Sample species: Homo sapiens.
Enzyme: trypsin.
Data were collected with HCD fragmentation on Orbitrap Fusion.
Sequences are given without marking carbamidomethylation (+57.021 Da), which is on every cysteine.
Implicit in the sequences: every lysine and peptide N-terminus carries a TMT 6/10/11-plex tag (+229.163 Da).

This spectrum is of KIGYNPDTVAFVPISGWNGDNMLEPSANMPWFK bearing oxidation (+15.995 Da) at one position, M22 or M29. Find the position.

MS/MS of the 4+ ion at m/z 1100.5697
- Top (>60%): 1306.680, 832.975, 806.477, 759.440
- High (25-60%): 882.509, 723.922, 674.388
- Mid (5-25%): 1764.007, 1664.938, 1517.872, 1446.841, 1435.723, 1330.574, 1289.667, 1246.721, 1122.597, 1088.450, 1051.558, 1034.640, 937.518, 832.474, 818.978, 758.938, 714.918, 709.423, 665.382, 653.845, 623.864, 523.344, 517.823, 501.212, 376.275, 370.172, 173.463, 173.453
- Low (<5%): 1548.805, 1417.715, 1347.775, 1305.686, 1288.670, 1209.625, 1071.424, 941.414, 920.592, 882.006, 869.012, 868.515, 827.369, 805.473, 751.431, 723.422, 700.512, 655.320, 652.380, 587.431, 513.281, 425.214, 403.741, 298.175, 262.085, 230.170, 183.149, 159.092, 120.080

M22 is the site: KIGYNPDTVAFVPISGWNGDNM(+15.99)LEPSANMPWFK. A fit to y5 at 937.518, y6 at 1051.558 and y9 at 1306.680 is obtained with M22 and not with M29.

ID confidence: 0.98
Assigned peaks: [(120.080, "immonium F"), (159.092, "immonium W"), (230.170, "whole tag"), (262.085, "internal NM(+15.99)"), (298.175, "internal PIS"), (370.172, "internal PSAN"), (376.275, "y1"), (403.741, "y4²⁺"), (501.212, "internal PSANM"), (517.823, "b5²⁺"), (523.344, "y2"), (587.431, "b1"), (623.864, "b7²⁺"), (653.845, "y9²⁺"), (655.320, "internal PISGWN"), (665.382, "b8-H2O²⁺"), (674.388, "b8²⁺"), (700.512, "b2"), (709.423, "y3"), (714.918, "b9-H2O²⁺"), (723.922, "b9²⁺"), (759.440, "b10²⁺"), (806.477, "y4"), (832.975, "b11²⁺"), (882.509, "b12²⁺"), (920.592, "b4"), (937.518, "y5"), (1034.640, "b5"), (1051.558, "y6"), (1122.597, "y7"), (1209.625, "y8"), (1246.721, "b7"), (1288.670, "y9-H2O"), (1306.680, "y9"), (1347.775, "b8"), (1417.715, "y10-H2O"), (1435.723, "y10"), (1446.841, "b9"), (1517.872, "b10"), (1548.805, "y11"), (1664.938, "b11"), (1764.007, "b12")]